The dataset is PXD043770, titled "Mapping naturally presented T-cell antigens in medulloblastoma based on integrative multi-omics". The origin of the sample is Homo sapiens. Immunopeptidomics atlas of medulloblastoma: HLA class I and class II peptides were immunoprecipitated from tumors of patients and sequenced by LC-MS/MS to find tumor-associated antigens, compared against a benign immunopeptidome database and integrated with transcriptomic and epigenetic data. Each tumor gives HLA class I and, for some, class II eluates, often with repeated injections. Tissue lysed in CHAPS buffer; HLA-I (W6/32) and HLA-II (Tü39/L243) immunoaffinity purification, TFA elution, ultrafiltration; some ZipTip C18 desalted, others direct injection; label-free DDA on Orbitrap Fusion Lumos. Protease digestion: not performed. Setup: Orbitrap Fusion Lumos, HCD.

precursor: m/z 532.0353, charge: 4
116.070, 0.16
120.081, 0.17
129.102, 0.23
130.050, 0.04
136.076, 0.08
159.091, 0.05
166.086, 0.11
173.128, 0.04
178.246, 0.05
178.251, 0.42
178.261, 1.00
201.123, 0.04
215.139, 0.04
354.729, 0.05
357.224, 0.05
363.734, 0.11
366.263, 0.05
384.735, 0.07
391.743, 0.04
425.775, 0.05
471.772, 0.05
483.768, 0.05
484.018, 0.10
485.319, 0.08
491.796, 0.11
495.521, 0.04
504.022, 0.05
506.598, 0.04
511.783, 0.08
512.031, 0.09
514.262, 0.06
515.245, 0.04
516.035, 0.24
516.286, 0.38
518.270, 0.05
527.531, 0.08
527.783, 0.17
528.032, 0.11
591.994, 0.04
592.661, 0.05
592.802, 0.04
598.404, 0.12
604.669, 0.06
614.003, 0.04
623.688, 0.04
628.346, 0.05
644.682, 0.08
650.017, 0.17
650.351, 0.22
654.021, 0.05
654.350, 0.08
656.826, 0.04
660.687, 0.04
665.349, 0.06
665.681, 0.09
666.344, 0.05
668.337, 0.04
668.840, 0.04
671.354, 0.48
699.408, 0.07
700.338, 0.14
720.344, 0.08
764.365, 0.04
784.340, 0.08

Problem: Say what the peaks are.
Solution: y1 = 166.086, y5 = 784.340, y10^2 = 656.826, y11^2 = 700.338, y12^2 = 764.365, y16^3 = 671.354, b2 = 201.123, b3 = 357.224, b5 = 598.404, b6^2 = 363.734, b8^2 = 471.772, b15^3 = 591.994, b16^3 = 654.021, y5-CH4SO = 720.344, y11-CH4SO^2 = 668.337, b6-H2O^2 = 354.729, a2 = 173.128, parent-CH4SO^4 = 516.035, parent-H2O^4 = 527.531, parent-NH3^4 = 527.783, int. SRIK = 485.319, F immonium = 120.081, W immonium = 159.091, parent-CH4SO^4 iso1 = 516.286, parent-NH3^4 iso1 = 528.032, b16^3 iso1 = 654.350, y11-CH4SO^2 iso1 = 668.840

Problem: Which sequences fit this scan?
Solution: ISRIKQSELSAKM(ox)REWF (98%)

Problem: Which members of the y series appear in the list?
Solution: y1, y5, y10, y11, y12 and y16.

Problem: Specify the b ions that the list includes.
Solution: b2, b3, b5, b6, b8, b15 and b16.

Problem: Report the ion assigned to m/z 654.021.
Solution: That peak, m/z 654.021, is b16^3: the first 16 residues (ISRIKQSELSAKMREW), charge 3+.